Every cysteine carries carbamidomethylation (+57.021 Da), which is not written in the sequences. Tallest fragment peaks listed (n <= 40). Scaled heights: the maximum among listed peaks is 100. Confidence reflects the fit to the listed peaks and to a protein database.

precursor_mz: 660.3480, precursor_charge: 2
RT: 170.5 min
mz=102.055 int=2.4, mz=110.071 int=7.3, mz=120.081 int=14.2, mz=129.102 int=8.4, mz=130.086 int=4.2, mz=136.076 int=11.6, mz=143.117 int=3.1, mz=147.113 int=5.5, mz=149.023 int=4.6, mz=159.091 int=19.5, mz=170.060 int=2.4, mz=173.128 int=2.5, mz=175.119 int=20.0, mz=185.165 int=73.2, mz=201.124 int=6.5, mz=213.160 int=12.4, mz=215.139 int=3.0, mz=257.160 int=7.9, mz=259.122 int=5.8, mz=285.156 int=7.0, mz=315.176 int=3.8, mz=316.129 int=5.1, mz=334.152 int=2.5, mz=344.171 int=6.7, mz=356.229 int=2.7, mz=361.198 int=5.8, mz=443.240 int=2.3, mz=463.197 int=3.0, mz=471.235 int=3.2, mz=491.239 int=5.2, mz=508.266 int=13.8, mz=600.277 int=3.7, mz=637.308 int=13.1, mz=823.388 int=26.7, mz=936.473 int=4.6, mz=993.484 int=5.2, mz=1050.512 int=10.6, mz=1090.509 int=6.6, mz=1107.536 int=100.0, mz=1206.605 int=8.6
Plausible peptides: {"LVGGGLWEFWR": "high"}
Elemental formula: C65H90N16O14
Mass error: -0.6 ppm
Cleavages seen: 10 of 10
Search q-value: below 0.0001
Observed mass: 1318.681 Da
Stretches of unproven order: none
Explained peaks: 1107.536: y9, 185.165: a2, 823.388: y5, 175.119: y1, 159.091: immonium W, 120.081: immonium F, 508.266: y3, 637.308: y4, 213.160: b2, 1050.512: y8, 1206.605: y10, 285.156: internal GGGL, 344.171: y2-NH3, 1090.509: y9-NH3, 361.198: y2, 491.239: y3-NH3, 993.484: y7, 316.129: internal WE, 936.473: y6, 463.197: internal WEF, 334.152: internal FW, 102.055: immonium E

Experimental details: The sample originates from Schistosoma mansoni. Conditions of this sample: material: male head; time: adult, 45 days after mouse infection; sex: male. The protease used was trypsin.